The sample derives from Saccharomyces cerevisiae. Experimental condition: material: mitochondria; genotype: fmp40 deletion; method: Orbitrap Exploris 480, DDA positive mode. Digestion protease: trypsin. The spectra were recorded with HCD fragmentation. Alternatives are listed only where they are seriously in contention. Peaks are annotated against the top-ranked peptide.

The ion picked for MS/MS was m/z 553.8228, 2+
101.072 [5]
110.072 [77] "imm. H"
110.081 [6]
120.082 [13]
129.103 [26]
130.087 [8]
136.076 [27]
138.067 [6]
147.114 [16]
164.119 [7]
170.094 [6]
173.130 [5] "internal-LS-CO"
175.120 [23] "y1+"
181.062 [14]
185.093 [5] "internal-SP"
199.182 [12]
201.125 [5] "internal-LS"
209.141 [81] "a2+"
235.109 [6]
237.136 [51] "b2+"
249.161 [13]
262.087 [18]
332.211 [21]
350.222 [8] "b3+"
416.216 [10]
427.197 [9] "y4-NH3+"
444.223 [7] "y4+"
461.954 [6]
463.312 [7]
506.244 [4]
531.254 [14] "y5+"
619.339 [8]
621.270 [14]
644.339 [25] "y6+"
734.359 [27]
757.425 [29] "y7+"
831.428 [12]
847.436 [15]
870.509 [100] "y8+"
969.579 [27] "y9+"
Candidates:
  HVLLLSPGDR (prob. 99%)
Theoretical neutral mass: 1105.6244 Da; Bond coverage: 7 of 9; Source protein: Altered inheritance of mitochondria protein 32 (AIM32, Q04689); Location: 70-79; Protein's organism: Saccharomyces cerevisiae; Order not shown by the fragments: P7-D9
Likely co-fragmented peptide: NM[+15.9949]LLDMNNK (2+, m/z 554.76): 147.114 (y1+), 262.087 (b2+), 506.244 (y4+), 621.270 (y5+), 734.359 (y6+), 847.436 (y7+)